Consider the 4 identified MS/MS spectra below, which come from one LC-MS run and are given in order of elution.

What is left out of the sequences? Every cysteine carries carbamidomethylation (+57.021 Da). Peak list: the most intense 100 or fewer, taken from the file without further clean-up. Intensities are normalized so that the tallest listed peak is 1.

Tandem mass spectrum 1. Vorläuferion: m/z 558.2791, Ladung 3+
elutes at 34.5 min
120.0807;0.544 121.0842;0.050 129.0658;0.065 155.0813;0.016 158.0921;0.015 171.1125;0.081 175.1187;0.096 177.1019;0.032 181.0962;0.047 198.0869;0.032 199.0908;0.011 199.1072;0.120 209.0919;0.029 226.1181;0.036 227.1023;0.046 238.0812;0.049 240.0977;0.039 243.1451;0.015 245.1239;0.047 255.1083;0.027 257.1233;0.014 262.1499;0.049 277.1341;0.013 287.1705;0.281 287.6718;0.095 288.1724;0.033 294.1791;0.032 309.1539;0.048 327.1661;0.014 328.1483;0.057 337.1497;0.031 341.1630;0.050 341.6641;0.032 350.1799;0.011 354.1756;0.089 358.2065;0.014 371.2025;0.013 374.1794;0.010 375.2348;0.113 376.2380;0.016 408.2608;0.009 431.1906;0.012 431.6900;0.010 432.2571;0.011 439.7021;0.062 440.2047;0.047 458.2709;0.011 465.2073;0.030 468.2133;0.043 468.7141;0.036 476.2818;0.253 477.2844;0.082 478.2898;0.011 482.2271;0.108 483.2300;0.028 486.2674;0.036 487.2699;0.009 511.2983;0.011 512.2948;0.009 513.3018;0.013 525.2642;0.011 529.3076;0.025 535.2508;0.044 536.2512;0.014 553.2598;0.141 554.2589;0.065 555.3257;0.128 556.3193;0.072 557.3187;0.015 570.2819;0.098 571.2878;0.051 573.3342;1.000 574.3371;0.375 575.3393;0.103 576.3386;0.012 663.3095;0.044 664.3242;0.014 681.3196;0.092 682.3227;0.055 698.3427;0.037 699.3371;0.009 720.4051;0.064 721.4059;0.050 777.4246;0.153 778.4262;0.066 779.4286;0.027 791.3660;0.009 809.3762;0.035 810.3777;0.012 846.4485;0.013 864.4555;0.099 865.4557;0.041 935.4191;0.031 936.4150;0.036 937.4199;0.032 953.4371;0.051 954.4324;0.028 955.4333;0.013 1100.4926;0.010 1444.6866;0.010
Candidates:
  TPEPGAQQSGFPTLSR [0.99]
Chemical formula: C72H113N21O25
Marked peaks: 573.3342: y5; 120.0807: imm. F; 574.3371: y5 13C; 287.1705: y5²⁺; 476.2818: y4; 777.4246: y7; 553.2598: b6; 555.3257: y5-H2O; 199.1072: b2; 375.2348: y3; 482.2271: b5; 575.3393: y5 13C2; 864.4555: y8; 175.1187: y1; 287.6718: y5²⁺ 13C; 681.3196: b7; 354.1756: int(PGAQ); 477.2844: y4 13C; 171.1125: a2; 778.4262: y7 13C; 129.0658: int(GA); 554.2589: b6 13C; 720.4051: y6; 328.1483: b3; 682.3227: b7 13C; 953.4371: b10; 121.0842: imm. F 13C; 721.4059: y6 13C; 262.1499: y2; 181.0962: b2-H2O; 245.1239: y2-NH3; 227.1023: int(PE); 663.3095: b7-H2O; 535.2508: b6-H2O; 865.4557: y8 13C; 226.1181: int(PGA); 936.4150: b10-H2O 13C; 809.3762: b8; 288.1724: y5²⁺ 13C2; 937.4199: b10-H2O 13C2; 935.4191: b10-H2O; 209.0919: int(PE-H2O); 483.2300: b5 13C; 954.4324: b10 13C; 779.4286: y7 13C2; 155.0813: int(PG); 376.2380: y3 13C; 158.0921: y1-NH3; 536.2512: b6-H2O 13C; 257.1233: int(QQ); 358.2065: y3-NH3; 955.4333: b10 13C2; 846.4485: y8-H2O; 810.3777: b8 13C; 576.3386: y5 13C3; 458.2709: y4-H2O; 525.2642: a6; 478.2898: y4 13C2; 1100.4926: b11; 791.3660: b8-H2O

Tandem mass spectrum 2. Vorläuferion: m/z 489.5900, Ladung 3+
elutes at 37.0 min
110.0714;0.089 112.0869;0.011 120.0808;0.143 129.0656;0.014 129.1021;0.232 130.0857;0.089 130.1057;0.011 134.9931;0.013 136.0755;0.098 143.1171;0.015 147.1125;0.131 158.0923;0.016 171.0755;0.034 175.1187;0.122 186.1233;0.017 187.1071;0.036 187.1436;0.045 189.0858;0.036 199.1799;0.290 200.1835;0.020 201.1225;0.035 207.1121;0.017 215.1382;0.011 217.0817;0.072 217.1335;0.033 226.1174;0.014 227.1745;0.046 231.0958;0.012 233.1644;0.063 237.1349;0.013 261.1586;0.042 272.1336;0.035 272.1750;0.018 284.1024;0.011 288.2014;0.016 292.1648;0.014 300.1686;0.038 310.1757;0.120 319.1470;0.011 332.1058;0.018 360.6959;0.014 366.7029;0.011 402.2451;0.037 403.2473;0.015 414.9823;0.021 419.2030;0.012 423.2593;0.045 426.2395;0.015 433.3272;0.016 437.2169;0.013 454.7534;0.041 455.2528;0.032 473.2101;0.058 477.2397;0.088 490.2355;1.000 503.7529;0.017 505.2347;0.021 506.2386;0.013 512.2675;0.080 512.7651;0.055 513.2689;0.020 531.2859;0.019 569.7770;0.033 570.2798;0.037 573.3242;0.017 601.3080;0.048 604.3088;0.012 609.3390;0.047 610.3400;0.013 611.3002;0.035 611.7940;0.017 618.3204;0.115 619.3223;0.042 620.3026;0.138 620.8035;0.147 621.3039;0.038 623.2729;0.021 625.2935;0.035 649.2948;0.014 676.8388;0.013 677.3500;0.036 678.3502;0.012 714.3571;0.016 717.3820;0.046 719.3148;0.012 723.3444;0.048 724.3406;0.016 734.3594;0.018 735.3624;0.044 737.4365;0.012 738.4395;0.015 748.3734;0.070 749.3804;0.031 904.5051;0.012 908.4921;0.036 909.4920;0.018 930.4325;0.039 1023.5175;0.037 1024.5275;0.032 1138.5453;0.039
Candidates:
  LLTDDGNKWLYK picked at isotope +1 [0.90]
Chemical formula: C68H104N16O20
Marked peaks: 199.1799: a2; 129.1021: y1-H2O; 620.8035: y10²⁺ 13C; 620.3026: y10²⁺; 147.1125: y1; 310.1757: y2; 136.0755: imm. Y; 130.0857: y1-NH3; 512.2675: y8²⁺; 512.7651: y8²⁺ 13C; 609.3390: y4; 227.1745: b2; 423.2593: y3; 454.7534: y7²⁺; 1138.5453: y9; 621.3039: y10²⁺ 13C2; 300.1686: int(GNK); 570.2798: b10-NH3²⁺; 1023.5175: y8; 908.4921: y7; 611.3002: y10-H2O²⁺; 569.7770: y9²⁺; 1024.5275: y8 13C; 455.2528: y7²⁺ 13C; 200.1835: a2 13C; 513.2689: y8²⁺ 13C2; 909.4920: y7 13C; 332.1058: int(TDD); 611.7940: y10-NH3²⁺; 503.7529: y8-NH3²⁺; 738.4395: y5 13C; 426.2395: y6²⁺; 292.1648: y2-H2O; 676.8388: y11²⁺; 610.3400: y4 13C; 737.4365: y5; 130.1057: y1-H2O 13C

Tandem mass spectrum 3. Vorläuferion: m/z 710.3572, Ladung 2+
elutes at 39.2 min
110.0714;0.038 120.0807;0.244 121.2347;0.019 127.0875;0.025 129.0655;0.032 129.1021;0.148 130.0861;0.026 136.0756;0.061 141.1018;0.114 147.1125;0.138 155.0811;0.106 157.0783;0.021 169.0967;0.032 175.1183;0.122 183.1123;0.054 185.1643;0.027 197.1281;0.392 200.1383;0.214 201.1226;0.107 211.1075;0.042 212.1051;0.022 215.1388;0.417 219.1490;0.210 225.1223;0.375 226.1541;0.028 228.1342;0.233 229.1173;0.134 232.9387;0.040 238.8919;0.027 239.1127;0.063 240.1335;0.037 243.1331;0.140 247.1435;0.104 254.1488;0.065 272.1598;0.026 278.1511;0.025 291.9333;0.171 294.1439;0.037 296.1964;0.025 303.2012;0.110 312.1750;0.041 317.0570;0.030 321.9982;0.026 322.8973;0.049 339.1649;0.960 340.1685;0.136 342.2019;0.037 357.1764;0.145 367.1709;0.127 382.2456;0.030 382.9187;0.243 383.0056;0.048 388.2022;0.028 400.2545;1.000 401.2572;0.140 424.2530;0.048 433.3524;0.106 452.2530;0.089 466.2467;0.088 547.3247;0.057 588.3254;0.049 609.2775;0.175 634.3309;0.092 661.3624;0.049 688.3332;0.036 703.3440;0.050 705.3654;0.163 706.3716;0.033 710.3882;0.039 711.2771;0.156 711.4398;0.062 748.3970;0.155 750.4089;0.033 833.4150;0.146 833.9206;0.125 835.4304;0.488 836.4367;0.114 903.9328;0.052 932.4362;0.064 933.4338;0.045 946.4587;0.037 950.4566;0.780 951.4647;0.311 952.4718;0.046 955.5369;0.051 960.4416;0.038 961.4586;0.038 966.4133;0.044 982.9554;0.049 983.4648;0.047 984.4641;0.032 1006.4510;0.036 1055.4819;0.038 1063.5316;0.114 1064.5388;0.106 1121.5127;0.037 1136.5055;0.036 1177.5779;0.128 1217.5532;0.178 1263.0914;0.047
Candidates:
  ELNLDSSNFPGVK [0.99]
Chemical formula: C62H98N16O22
Marked peaks: 400.2545: y4; 339.1649: b3-H2O; 950.4566: y9; 835.4304: y8; 215.1388: a2; 225.1223: b2-H2O; 951.4647: y9 13C; 120.0807: imm. F; 228.1342: int(LN); 200.1383: int(LN-CO); 748.3970: y7; 129.1021: y1-H2O; 357.1764: b3; 243.1331: b2; 401.2572: y4 13C; 147.1125: y1; 340.1685: b3-H2O 13C; 229.1173: int(LD); 1177.5779: y11; 836.4367: y8 13C; 1063.5316: y10; 303.2012: y3; 201.1226: int(LD-CO); 155.0811: int(PG); 1064.5388: y10 13C; 452.2530: b4-H2O; 254.1488: int(PGV); 932.4362: y9-H2O; 547.3247: y5; 661.3624: y6; 952.4718: y9 13C2; 933.4338: y9-H2O 13C; 382.2456: y4-H2O; 130.0861: y1-NH3; 127.0875: int(PG-CO)

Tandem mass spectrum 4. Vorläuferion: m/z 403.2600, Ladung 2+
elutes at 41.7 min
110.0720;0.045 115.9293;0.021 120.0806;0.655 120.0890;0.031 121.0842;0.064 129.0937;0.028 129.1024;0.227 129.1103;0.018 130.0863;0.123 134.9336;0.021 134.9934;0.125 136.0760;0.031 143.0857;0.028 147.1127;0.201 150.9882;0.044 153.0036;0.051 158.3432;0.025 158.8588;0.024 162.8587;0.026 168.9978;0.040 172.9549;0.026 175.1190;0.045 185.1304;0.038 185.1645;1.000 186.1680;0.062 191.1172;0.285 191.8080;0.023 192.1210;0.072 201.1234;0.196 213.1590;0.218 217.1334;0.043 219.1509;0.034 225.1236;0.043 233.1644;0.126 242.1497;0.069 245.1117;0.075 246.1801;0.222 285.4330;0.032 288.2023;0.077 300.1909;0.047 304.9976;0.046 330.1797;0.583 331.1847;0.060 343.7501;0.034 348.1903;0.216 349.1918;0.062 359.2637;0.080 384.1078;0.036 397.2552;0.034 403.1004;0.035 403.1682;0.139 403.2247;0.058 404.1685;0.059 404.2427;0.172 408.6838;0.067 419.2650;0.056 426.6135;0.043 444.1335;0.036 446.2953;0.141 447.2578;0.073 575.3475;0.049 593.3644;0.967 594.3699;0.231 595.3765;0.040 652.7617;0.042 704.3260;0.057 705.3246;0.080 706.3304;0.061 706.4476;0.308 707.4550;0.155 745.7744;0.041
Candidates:
  VLFSLVK [0.99]
Chemical formula: C40H68N8O9
Marked peaks: 185.1645: a2; 593.3644: y5; 120.0806: imm. F; 330.1797: int(LFS-H2O); 706.4476: y6; 594.3699: y5 13C; 129.1024: y1-H2O; 246.1801: y2; 213.1590: b2; 348.1903: int(LFS); 147.1127: y1; 201.1234: int(SL); 707.4550: y6 13C; 446.2953: y4; 130.0863: y1-NH3; 359.2637: y3; 447.2578: b4; 121.0842: imm. F 13C; 349.1918: int(LFS) 13C; 186.1680: a2 13C; 331.1847: int(LFS-H2O) 13C; 419.2650: a4; 575.3475: y5-H2O; 300.1909: int(SLV); 595.3765: y5 13C2

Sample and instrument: This sample is of Homo sapiens origin. Peptides were generated by digestion with trypsin. Precursors were fragmented using HCD.